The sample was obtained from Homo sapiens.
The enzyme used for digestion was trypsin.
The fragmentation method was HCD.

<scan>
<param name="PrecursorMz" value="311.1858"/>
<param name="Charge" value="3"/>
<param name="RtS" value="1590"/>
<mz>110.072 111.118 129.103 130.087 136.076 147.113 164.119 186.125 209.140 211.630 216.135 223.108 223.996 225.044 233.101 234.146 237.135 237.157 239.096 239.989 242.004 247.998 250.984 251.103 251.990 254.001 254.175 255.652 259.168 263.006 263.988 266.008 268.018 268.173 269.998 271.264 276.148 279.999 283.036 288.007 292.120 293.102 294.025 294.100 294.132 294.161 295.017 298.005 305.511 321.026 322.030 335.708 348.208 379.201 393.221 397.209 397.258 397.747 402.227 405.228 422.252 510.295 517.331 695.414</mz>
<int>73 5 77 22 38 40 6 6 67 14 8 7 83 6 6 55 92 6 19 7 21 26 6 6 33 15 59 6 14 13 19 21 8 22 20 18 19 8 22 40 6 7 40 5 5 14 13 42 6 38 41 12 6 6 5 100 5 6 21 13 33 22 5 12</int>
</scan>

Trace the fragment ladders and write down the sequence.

The precursor at m/z 311.1858, charge 3+, has a neutral mass of 930.536 Da.

The y ladder begins at 19.018 (water plus a proton) and is read from the C-terminus:
y1 147.113: +128.095 = K
y2 234.146: +87.033 = S
y3 397.209: +163.063 = Y
y4 510.295: +113.086 = L/I
y6 695.414: +185.119 = a gap, perhaps G + K
From: last y ion; to: whole peptide (MH+); difference: 236.13 = a gap, perhaps H + V

Take a proton (1.007) as the start and read the b series from the N-terminus:
b2 237.135: +236.128 = a gap, perhaps H + V
b3 294.161: +57.026 = G
b4 422.252: +128.091 = K

These steps get as far as [236.128 Da]GKLYSK, leaving the gaps open. I and L are not distinguished.

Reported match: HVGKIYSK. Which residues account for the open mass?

- HV: calculated 236.127, observed 236.128
The whole peptide comes to 930.529 Da, against 930.536 measured.

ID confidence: 0.99
Matched peaks: 110.072 imm(H), 129.103 y1-H2O, 130.087 y1-NH3, 136.076 imm(Y), 147.113 y1, 186.125 internal-GK, 209.140 a2, 211.630 b4++, 216.135 y2-H2O, 223.108 internal-YS-CO, 234.146 y2, 237.135 b2, 251.103 internal-YS, 255.652 y4++, 259.168 b5-H2O++, 268.173 b5++, 276.148 b3-H2O, 294.161 b3, 305.511 prec-NH3+++, 348.208 y6++, 379.201 y3-H2O, 393.221 b7++, 397.209 y3, 397.747 y7++, 405.228 b4-NH3, 422.252 b4, 510.295 y4, 517.331 b5-H2O, 695.414 y6